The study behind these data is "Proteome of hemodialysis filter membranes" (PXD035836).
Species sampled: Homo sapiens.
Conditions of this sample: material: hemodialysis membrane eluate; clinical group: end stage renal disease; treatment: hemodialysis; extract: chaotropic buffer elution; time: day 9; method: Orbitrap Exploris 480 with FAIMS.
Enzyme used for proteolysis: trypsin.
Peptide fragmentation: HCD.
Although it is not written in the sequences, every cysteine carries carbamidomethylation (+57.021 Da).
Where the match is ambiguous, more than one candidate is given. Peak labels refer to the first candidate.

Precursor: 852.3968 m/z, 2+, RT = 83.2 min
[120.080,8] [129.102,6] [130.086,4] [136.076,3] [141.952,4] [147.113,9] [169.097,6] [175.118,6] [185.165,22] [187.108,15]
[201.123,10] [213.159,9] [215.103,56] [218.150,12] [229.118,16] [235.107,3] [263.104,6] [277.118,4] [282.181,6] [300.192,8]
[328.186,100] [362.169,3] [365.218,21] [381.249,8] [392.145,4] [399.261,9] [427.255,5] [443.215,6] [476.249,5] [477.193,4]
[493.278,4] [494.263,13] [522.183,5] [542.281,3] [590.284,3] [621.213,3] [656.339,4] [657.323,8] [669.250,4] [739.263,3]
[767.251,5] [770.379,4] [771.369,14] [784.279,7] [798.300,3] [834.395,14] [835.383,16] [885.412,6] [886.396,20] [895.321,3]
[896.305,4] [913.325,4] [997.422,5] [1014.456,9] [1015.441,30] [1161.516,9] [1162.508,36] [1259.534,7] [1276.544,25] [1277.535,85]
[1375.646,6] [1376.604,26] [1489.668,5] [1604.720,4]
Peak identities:
  147.113 y1 +K
  218.150 y2 +A
  365.218 y3 +F
  493.278 y4 +Q
  656.339 y5 +Y
  771.369 y6 +N[Deamidated]
  886.396 y7 +D
  1015.441 y8 +E
  1162.508 y9 +F
  1277.535 y10 +D
  1376.604 y11 +V
  1489.668 y12 +L
  1604.720 y13 +D
  215.103 b2 +VD
  328.186 b3 +L
  427.255 b4 +V
  542.281 b5 +D
  129.102 y1-H2O
  130.086 y1-NH3
  201.123 y2-NH3
  476.249 y4-NH3
  997.422 y8-H2O
  1259.534 y10-H2O
  187.108 a2
  300.192 a3
  399.261 a4
  185.165 internal-LV-CO
  213.159 internal-LV
  229.118 internal-DL
  235.107 internal-DF-CO
  263.104 internal-DF
  277.118 internal-FE
  362.169 internal-VDF
  392.145 internal-DFE
  443.215 internal-DLVD
  522.183 internal-DN[Deamidated]YQ
  120.080 imm. F
  136.076 imm. Y
Hits:
* VDLVDFEDN[Deamidated]YQFAK	0.55
* VDLVDFEDNYQ[Deamidated]FAK	0.40
Organism: Homo sapiens
Precursor neutral mass: 1702.779 Da